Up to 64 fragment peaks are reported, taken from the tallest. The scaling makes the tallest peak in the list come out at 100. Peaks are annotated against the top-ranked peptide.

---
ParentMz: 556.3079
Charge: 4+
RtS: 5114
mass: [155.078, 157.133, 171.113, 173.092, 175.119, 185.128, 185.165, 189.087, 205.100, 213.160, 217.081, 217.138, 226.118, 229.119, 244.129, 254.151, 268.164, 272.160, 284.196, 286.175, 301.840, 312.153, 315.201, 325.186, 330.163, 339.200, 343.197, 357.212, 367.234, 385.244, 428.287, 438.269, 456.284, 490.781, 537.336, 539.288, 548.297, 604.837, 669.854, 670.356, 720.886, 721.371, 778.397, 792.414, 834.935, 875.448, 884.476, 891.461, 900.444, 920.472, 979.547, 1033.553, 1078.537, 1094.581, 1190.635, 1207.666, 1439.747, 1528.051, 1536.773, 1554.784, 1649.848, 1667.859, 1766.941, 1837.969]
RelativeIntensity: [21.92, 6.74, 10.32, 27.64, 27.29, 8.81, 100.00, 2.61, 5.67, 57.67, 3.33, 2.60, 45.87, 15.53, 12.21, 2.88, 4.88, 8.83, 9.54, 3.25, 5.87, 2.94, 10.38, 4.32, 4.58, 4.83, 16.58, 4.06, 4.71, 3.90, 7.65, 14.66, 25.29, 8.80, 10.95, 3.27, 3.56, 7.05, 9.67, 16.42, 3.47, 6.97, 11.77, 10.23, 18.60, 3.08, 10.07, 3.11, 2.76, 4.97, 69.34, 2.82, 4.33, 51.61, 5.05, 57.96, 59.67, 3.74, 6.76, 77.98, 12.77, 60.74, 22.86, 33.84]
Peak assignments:
ion	m/z
y1+	175.119
y8+	979.547
y9+	1094.581
y10+	1207.666
y11++	669.854
y12+	1439.747
y13+	1554.784
y14+	1667.859
y15+	1766.941
y16+	1837.969
b2+	213.160
b3+	284.196
b4+	385.244
b5+	456.284
y6-NH3+	792.414
y9-NH3++	539.288
y10-NH3+	1190.635
y13-H2O+	1536.773
y14-H2O+	1649.848
y15-NH3++	875.448
b4-H2O+	367.234
b5-H2O+	438.269
b6-H2O+	537.336
a2+	185.165
a5+	428.287
internal-LA-CO	157.133
internal-AV	171.113
internal-AT	173.092
internal-LA	185.128
internal-DT-CO	189.087
internal-DT	217.081
internal-ATA-H2O	226.118
internal-LD	229.119
internal-ATA	244.129
internal-TAV-H2O	254.151
internal-LAT-H2O	268.164
internal-TAV	272.160
internal-LAT	286.175
internal-LDT-H2O	312.153
internal-LDT	330.163
internal-ATAV	343.197
internal-LATA	357.212
Possible identities:
1. VLATAVLDTMIDAVNHNLRR [0.99]
Modifications: none | Elemental formula: C95H164N30O29S | Theoretical neutral mass: 2221.2001 Da | Precursor mass error: +1.1 ppm | Backbone bonds with an ion: 12 of 19 | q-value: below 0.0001 | Organism: Sordaria macrospora | Observed mass: 2221.202 Da | Order not fixed by the main ion series: V1-L2, A13-R19

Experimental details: The sample under study is from Sordaria macrospora. Sample details: strain: R19027 (wild type); genotype: wild type; genome: PRJNA391581; material: mycelium; time: 7 days; medium: BMM liquid medium; method: trypsin digestion, pH 8. The sample was digested using trypsin.